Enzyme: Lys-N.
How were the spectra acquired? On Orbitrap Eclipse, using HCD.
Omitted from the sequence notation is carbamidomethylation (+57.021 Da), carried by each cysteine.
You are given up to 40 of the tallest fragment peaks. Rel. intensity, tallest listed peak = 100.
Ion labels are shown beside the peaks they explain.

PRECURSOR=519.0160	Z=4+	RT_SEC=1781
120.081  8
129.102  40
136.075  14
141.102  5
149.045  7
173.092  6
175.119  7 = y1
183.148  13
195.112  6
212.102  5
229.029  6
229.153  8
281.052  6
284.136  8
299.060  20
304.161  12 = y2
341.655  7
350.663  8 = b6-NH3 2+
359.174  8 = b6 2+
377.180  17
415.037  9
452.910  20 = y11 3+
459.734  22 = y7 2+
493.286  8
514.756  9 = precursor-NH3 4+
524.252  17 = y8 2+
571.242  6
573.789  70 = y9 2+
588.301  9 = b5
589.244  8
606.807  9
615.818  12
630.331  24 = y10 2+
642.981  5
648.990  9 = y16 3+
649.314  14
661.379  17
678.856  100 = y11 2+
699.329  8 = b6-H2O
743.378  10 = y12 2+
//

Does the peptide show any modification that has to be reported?
No modification to report.

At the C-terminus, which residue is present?
Arginine, written R.

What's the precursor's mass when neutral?
2072.035 Da, from (m/z − 1.00728) × 4.

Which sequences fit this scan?
1. KDESKEPIVEVRTEEER (high)

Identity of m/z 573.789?
m/z 573.789 is labelled y9 2+, which refers to the last 9 residues (VEVRTEEER), charge 2+.